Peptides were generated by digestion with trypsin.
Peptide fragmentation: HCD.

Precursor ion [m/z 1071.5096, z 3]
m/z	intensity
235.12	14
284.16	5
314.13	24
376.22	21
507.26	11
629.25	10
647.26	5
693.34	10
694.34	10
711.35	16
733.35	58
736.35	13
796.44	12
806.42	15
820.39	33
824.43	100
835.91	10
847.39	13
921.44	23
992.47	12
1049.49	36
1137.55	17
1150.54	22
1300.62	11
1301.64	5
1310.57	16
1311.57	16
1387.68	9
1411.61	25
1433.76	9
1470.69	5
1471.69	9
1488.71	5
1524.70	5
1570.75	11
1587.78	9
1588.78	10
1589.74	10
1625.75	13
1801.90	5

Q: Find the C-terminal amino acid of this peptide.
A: Lysine [K].

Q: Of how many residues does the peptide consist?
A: It contains 29 residues.

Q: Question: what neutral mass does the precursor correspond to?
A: That works out to 3211.507 Da: (m/z − 1.00728) × 3.

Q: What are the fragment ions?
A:
* 235.12 = b2
* 314.13 = int(PTD)
* 376.22 = y3
* 507.26 = y4
* 693.34 = b6-H2O
* 694.34 = b12++
* 711.35 = b6
* 733.35 = y6
* 796.44 = a7
* 806.42 = b7-H2O
* 820.39 = y7
* 824.43 = b7
* 835.91 = b15-H2O++
* 921.44 = y8
* 992.47 = y9
* 1049.49 = y10
* 1137.55 = b10
* 1150.54 = y11
* 1300.62 = b11
* 1310.57 = y12
* 1311.57 = y12 iso1
* 1411.61 = y13
* 1470.69 = b13-H2O
* 1488.71 = b13
* 1524.70 = y14
* 1587.78 = b14
* 1588.78 = b14 iso1
* 1625.75 = y15
* 1801.90 = b16

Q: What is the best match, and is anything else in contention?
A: HPDFTLLPTDYSTVTLTC[+57.0215]TGATSPEMTQK (secure)

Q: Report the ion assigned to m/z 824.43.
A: That peak, m/z 824.43, is b7: the first 7 residues (HPDFTLL), charge 1+.

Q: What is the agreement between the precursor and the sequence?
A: The computed m/z is 1071.5091; the error is therefore +0.5 ppm.